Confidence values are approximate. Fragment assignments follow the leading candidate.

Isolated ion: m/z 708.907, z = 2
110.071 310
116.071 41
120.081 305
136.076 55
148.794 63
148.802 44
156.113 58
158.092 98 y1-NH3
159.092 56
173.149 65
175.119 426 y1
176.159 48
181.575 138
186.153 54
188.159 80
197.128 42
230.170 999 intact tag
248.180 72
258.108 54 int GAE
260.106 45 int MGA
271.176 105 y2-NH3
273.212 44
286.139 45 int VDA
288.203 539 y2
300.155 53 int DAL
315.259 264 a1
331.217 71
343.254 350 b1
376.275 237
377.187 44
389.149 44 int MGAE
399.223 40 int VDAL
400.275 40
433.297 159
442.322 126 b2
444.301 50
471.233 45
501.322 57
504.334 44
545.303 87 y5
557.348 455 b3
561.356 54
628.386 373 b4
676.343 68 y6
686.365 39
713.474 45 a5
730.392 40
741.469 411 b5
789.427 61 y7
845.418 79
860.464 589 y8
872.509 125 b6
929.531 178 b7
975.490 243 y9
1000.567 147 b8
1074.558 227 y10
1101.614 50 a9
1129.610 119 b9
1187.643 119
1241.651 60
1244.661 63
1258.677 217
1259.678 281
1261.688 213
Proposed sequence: [TMT6plex]-LVDALMGAEIR [99%]
Formula: C59[13C]4H110N15[15N]O18S | Theoretical neutral mass: 1415.8009 Da | Matched intensity: 65% | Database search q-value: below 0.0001 | Source protein: Protein deacetylase HDAC6 (Hdac6, Q9Z2V5) | Position in protein: 193-203 | Taxon: Mus musculus | Observed mass: 1415.799 Da

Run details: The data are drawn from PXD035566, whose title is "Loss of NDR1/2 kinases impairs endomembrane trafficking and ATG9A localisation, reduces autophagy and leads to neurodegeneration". Sample source (organism): Mus musculus. Conditions of this sample: strain: C57BL/6J background; material: hippocampus; time: postnatal day 20; extract: total proteome (phospho-enrichment flow-through), high-pH reversed-phase fraction; tmt mix: 5 control and 5 Ndr1/2 double knockout hippocampi; fraction: high-pH fraction 4. Digest: trypsin. Run on Orbitrap Eclipse, fragmented with HCD.